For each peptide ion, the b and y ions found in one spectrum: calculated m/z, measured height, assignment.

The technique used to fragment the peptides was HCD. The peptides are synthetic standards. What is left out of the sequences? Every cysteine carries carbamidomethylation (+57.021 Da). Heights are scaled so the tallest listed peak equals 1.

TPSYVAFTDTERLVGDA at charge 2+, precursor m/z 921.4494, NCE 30
199.108 → 0.360 b2
205.082 → 0.070 y2
286.140 → 0.230 b3
449.203 → 0.410 b4
548.271 → 0.300 b5
619.309 → 0.140 b6
684.825 → 0.090 b12(2+)
741.367 → 0.190 b13(2+)
759.400 → 0.070 y7
860.447 → 0.260 y8
975.474 → 0.180 y9
1076.522 → 0.530 y10
1223.590 → 0.660 y11
1294.627 → 1.000 y12
1393.696 → 0.370 y13
1556.759 → 0.080 y14
1643.791 → 0.090 y15

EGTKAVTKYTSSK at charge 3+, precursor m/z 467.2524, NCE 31
147.113 → 0.220 y1
187.071 → 0.030 b2
234.145 → 0.190 y2
293.148 → 0.130 y5(2+)
321.177 → 0.300 y3
357.195 → 0.160 y6(2+)
407.719 → 0.180 y7(2+)
416.214 → 0.030 b4
422.225 → 0.650 y4
457.253 → 0.090 y8(2+)
487.251 → 0.060 b5
489.766 → 0.040 b9(2+)
492.772 → 0.200 y9(2+)
556.819 → 0.120 y10(2+)
583.806 → 0.010 b11(2+)
585.288 → 1.000 y5
607.343 → 0.090 y11(2+)
627.322 → 0.120 b12(2+)
635.854 → 0.140 y12(2+)
687.367 → 0.050 b7
713.383 → 0.160 y6
814.430 → 0.110 y7
913.499 → 0.020 y8
984.536 → 0.030 y9

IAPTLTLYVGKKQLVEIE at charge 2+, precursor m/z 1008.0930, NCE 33
148.060 → 0.584 y1
185.128 → 0.559 b2
261.145 → 0.792 y2
282.181 → 0.130 b3
383.229 → 0.624 b4
390.187 → 0.169 y3
489.255 → 0.117 y4
496.313 → 0.299 b5
579.350 → 0.714 b11(2+)
597.361 → 0.480 b6
653.374 → 0.130 y11(2+)
710.445 → 0.195 b7
730.398 → 0.104 y6
760.440 → 0.325 y13(2+)
763.969 → 0.117 b14(2+)
816.982 → 0.117 y14(2+)
858.493 → 0.532 y7
873.508 → 0.143 b8
878.024 → 0.091 b16(2+)
916.032 → 0.896 y16(2+)
951.551 → 0.273 y17(2+)
972.576 → 0.130 b9
986.588 → 0.247 y8
1043.609 → 1.000 y9
1142.678 → 0.701 y10
1285.788 → 0.143 b12
1305.741 → 0.883 y11
1413.846 → 0.091 b13
1418.825 → 0.455 y12
1519.873 → 0.571 y13
1526.930 → 0.169 b14
1632.957 → 0.169 y14
1831.057 → 0.091 y16

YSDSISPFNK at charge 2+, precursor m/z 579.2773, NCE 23
147.113 → 0.060 y1
251.103 → 0.470 b2
261.156 → 0.070 y2
366.130 → 0.170 b3
408.224 → 0.030 y3
453.162 → 0.190 b4
454.230 → 0.010 y8(2+)
497.746 → 0.020 y9(2+)
505.277 → 0.440 y4
566.246 → 0.120 b5
592.309 → 0.990 y5
653.278 → 0.090 b6
705.393 → 0.290 y6
792.425 → 0.390 y7
897.399 → 0.020 b8
907.452 → 1.000 y8
994.484 → 0.570 y9
1011.442 → 0.020 b9

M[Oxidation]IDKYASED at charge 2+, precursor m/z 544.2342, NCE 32
134.045 → 1.000 y1
261.127 → 0.431 b2
263.087 → 0.169 y2
350.119 → 0.123 y3
376.154 → 0.292 b3
504.249 → 0.215 b4
667.312 → 0.308 b5
712.315 → 0.261 y6
738.349 → 0.431 b6
825.381 → 0.415 b7
827.342 → 0.969 y7
940.426 → 0.169 y8

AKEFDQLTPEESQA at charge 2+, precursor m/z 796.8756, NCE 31
200.139 → 0.080 b2
218.114 → 0.200 y2
305.146 → 0.160 y3
329.182 → 0.060 b3
434.188 → 0.050 y4
467.237 → 0.020 b8(2+)
476.250 → 0.070 b4
515.764 → 0.020 b9(2+)
563.231 → 0.020 y5
580.285 → 0.020 b10(2+)
591.277 → 0.150 b5
644.806 → 0.050 b11(2+)
660.284 → 1.000 y6
688.322 → 0.060 b12(2+)
719.336 → 0.090 b6
752.352 → 0.020 b13(2+)
761.331 → 0.230 y7
832.420 → 0.310 b7
933.468 → 0.910 b8
1159.563 → 0.150 b10
1288.606 → 0.160 b11
1375.638 → 0.090 b12

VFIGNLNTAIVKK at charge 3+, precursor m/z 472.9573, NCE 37
147.113 → 0.480 y1
247.144 → 0.980 b2
275.208 → 1.000 y2
330.226 → 0.020 y6(2+)
360.228 → 0.040 b3
374.276 → 0.730 y3
443.790 → 0.090 y8(2+)
487.360 → 0.530 y4
500.811 → 0.070 y9(2+)
529.322 → 0.230 y10(2+)
531.293 → 0.060 b5
558.397 → 0.410 y5
585.864 → 0.070 y11(2+)
644.377 → 0.060 b6
659.445 → 0.550 y6
773.488 → 0.830 y7
886.572 → 0.300 y8
1000.615 → 0.130 y9
1057.636 → 0.700 y10
1170.720 → 0.020 y11

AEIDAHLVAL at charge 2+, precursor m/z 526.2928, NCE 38
132.102 → 0.860 y1
201.087 → 1.000 b2
203.139 → 0.580 y2
314.171 → 0.020 b3
319.151 → 0.060 b6(2+)
375.693 → 0.030 b7(2+)
429.198 → 0.060 b4
500.235 → 0.100 b5
552.350 → 0.040 y5
623.388 → 0.050 y6
637.294 → 0.660 b6
738.414 → 0.070 y7
750.378 → 0.470 b7
849.446 → 0.150 b8
851.499 → 0.040 y8
920.484 → 0.050 b9

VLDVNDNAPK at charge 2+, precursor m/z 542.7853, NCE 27
213.160 → 0.340 b2
244.166 → 0.100 y2
315.203 → 0.020 y3
328.187 → 0.200 b3
427.255 → 0.020 b4
429.246 → 0.040 y4
493.251 → 0.080 y9(2+)
544.273 → 0.040 y5
658.315 → 0.220 y6
757.384 → 0.170 y7
872.411 → 1.000 y8
985.495 → 0.130 y9

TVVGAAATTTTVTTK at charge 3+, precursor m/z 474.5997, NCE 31
147.113 → 0.050 y1
175.108 → 0.090 y3(2+)
201.123 → 1.000 b2
248.160 → 0.030 y2
300.192 → 0.060 b3
325.690 → 0.040 y6(2+)
349.208 → 0.080 y3
357.213 → 0.020 b4
428.250 → 0.060 b5
448.277 → 0.040 y4
462.256 → 0.030 y9(2+)
499.287 → 0.130 b6
549.324 → 0.140 y5
561.804 → 0.040 y12(2+)
570.325 → 0.070 b7
611.338 → 0.040 y13(2+)
650.372 → 0.200 y6
671.372 → 0.030 b8
751.420 → 0.160 y7
852.467 → 0.110 y8
923.504 → 0.060 y9
994.542 → 0.020 y10

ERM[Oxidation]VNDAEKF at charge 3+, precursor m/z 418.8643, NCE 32
166.086 → 0.843 y1
286.151 → 0.301 b2
294.181 → 1.000 y2
423.224 → 0.301 y3
433.186 → 0.711 b3
494.261 → 0.337 y4
532.255 → 0.470 b4
609.288 → 0.458 y5
723.331 → 0.241 y6

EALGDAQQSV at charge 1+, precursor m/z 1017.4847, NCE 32
118.086 → 0.188 y1
201.087 → 0.875 b2
205.118 → 0.625 y2
314.171 → 0.344 b3
333.177 → 0.625 y3
371.193 → 0.125 b4
461.235 → 0.344 y4
486.219 → 0.750 b5
532.273 → 0.156 y5
557.257 → 1.000 b6
685.315 → 0.969 b7
704.321 → 0.094 y7
813.374 → 0.406 b8
817.405 → 0.344 y8
900.406 → 0.125 b9